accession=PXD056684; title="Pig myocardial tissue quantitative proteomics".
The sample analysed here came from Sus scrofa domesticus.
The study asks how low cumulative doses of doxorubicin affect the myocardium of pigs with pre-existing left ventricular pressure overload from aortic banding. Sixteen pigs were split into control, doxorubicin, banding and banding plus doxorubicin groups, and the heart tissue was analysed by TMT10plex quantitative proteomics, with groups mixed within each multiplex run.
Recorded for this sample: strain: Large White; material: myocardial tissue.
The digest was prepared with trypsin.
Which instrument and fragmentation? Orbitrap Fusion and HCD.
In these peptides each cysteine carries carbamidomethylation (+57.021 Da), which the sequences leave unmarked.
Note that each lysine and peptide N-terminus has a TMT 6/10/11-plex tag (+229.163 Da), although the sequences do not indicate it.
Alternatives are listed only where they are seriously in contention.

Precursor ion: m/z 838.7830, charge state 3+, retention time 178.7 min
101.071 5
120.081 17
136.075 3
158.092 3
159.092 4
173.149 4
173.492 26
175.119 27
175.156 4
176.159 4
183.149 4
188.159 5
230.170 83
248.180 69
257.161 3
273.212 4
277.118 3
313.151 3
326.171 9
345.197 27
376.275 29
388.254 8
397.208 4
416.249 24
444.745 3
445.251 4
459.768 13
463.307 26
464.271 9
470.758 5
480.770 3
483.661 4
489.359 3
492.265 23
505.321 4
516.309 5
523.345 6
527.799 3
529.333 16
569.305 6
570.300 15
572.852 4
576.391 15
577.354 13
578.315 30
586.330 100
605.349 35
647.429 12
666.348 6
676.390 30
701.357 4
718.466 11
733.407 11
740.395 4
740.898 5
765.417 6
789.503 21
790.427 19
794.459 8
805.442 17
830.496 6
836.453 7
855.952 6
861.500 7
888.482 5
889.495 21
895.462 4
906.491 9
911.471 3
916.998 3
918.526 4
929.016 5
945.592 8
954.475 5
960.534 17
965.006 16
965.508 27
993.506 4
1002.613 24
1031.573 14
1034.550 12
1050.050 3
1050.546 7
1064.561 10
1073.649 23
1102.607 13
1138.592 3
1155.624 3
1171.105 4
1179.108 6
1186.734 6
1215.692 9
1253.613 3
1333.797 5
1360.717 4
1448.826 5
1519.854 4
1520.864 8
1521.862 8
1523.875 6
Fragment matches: {"101.07": "imm Q", "120.08": "imm F", "158.09": "y1-NH3", "159.09": "imm W", "175.12": "y1", "230.17": "tag ion", "257.16": "y2-NH3", "313.15": "int(PSQ)", "326.17": "int(PLD)", "388.25": "a1", "397.21": "int(PLDA)", "416.25": "b1", "529.33": "b2", "569.31": "y5-NH3", "578.32": "y10 2+", "586.33": "y5", "701.36": "y6", "740.90": "y13 2+", "805.44": "b4", "888.48": "b5-H2O", "906.49": "b5", "954.48": "y8-NH3", "965.01": "b14 2+", "965.51": "b14 2+ M+1", "993.51": "y17 2+", "1034.55": "b6", "1050.05": "y18 2+", "1050.55": "y18 2+ M+1", "1138.59": "y10-NH3", "1155.62": "y10", "1253.61": "y11-NH3"}
Match: WLFETQPLDAINRDPSQVR
Probability correct: 0.99
Modifications: only the fixed ones
Mass error: +1.7 ppm
Bond coverage: 9 of 18